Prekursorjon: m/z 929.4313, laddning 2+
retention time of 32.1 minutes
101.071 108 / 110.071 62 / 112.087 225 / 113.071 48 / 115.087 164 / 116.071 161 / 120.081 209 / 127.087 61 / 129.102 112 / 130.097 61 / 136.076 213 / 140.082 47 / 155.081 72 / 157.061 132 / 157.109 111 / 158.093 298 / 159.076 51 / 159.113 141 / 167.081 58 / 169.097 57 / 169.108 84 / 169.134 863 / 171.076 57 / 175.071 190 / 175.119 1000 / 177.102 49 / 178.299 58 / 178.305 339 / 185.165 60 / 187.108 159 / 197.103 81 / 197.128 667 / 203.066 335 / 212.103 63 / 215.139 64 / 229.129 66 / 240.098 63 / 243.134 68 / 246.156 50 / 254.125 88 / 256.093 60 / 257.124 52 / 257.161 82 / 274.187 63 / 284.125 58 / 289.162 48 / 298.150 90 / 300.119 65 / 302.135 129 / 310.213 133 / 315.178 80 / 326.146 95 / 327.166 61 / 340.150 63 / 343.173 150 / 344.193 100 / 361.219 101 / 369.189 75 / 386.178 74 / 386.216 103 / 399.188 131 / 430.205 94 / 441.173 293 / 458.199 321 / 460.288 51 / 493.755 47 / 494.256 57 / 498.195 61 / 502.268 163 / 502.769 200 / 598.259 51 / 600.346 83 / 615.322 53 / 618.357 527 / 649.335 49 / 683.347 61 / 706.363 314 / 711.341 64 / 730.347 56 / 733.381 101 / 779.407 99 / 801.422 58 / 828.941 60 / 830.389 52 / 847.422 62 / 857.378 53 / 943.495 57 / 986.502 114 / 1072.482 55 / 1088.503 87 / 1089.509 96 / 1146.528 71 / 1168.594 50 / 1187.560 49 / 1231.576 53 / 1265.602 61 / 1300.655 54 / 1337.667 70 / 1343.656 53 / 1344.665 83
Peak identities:
175.119,y1
246.156,y2
502.268,y4
706.363,y6
343.173,b3
458.199,b4
157.109,y1-H2O
158.093,y1-NH3
229.129,y2-NH3
197.103,b2-NH3
326.146,b3-NH3
441.173,b4-NH3
498.195,b5-NH3
598.259,b6-CH4SO
711.341,b7-CH4SO
1088.503,b10-CH4SO
315.178,a3
430.205,a4
101.071,Q immonium
112.087,R-NH3 immonium
120.081,F immonium
136.076,Y immonium
1089.509,b10-CH4SO 13C
Best hit: RGEDGM(+15.99)LYVDGFQQAR
Match probability: 99%
PTMs: oxidation on M6
Elemental formula: C78H120N24O27S
Explained intensity: 34%
Backbone bonds with an ion: 6 of 15
From protein: Laminin subunit alpha (O3P69_010835, A0AAW0TGI6)
Taxon: Scylla paramamosain
Probably co-isolated: SDVPVIEDNRDGTVSVR [z=2] - b2 203.066, y2 274.187, b3 302.135, y3 361.219, b4 399.188, y4 460.288, y6 618.357, y7 733.381

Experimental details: Origin (species): Scylla paramamosain. Digestion of the proteins employed trypsin. Fragment spectra were generated by HCD and measured on Orbitrap Fusion Lumos.